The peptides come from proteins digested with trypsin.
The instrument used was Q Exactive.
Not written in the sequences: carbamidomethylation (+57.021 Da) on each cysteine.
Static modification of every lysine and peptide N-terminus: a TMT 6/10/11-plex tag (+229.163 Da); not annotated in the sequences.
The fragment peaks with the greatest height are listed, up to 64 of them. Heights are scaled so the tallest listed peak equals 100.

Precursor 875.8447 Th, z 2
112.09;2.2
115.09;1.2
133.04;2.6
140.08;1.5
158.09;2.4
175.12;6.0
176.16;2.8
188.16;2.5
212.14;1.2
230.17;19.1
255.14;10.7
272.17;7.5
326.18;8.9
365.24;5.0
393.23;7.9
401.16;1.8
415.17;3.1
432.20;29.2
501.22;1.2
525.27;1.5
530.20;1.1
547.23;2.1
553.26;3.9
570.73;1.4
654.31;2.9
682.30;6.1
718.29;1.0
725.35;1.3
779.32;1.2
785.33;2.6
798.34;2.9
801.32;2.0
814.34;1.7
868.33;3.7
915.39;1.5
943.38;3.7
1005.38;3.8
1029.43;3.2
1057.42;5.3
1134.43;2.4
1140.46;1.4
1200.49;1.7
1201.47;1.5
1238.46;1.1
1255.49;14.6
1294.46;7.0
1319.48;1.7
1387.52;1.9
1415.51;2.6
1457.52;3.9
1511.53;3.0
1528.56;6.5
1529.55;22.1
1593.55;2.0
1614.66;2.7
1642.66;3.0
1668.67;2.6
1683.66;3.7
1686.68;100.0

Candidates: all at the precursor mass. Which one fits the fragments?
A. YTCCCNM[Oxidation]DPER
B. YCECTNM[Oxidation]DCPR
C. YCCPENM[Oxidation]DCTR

Answer: B (YCECTNM[Oxidation]DCPR). A count of matched b and y ions gives 4 for A, 10 for B and 4 for C.

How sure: 0.99
Peak annotations:
175.12: y1 +R
272.17: y2 +P
432.20: y3 +C
547.23: y4 +D
393.23: b1 +Y
553.26: b2 +C
682.30: b3 +E
943.38: b5 +CT
1057.42: b6 +N
1319.48: b8 +M[Oxidation]D
158.09: y1-NH3
255.14: y2-NH3
415.17: y3-NH3
530.20: y4-NH3
1005.38: y8-CH4SO
1134.43: y9-CH4SO
1294.46: y10-CH4SO
1140.46: b7-CH4SO
1255.49: b8-CH4SO
1415.51: b9-CH4SO
365.24: a1
525.27: a2
654.31: a3
915.39: a5
1029.43: a6
112.09: immonium R-NH3
133.04: immonium C(cam)
230.17: intact tag